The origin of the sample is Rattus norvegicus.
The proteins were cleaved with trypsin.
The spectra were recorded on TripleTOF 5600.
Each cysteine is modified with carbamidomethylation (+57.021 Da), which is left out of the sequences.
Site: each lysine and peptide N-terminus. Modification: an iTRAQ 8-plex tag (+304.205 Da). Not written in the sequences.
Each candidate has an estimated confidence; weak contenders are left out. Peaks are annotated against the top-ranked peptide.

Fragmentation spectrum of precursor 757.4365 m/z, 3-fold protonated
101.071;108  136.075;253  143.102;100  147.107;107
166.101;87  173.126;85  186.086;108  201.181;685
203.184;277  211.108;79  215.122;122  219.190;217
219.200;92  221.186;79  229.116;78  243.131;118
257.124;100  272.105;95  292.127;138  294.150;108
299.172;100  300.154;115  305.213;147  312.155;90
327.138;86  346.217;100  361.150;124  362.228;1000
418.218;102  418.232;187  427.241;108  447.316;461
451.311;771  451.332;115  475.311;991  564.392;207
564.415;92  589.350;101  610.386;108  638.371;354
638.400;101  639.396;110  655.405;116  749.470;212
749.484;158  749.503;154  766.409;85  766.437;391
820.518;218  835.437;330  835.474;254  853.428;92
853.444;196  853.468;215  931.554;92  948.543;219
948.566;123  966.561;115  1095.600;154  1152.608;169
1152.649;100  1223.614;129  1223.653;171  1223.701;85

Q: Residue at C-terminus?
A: Residue: lysine (K).

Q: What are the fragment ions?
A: 451.311 = y1; 564.392 = y2; 749.484 = y4; 820.518 = y5; 948.566 = y6; 362.228 = b1; 475.311 = b2; 638.371 = b3; 766.437 = b4; 853.468 = b5; 966.561 = b6; 1095.600 = b7; 1152.608 = b8; 1223.653 = b9; 931.554 = y6-NH3; 835.474 = b5-H2O; 948.543 = b6-H2O; 447.316 = a2; 610.386 = a3; 186.086 = int GQ; 243.131 = int LE; 257.124 = int QAG; 292.127 = int YQ; 299.172 = int AVQ; 300.154 = int LEG; 101.071 = immonium Q; 136.075 = immonium Y; 305.213 = whole tag

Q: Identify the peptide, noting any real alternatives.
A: GIYQSLEGAVQAGQLK, probability 99%

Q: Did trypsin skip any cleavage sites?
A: Count: 0.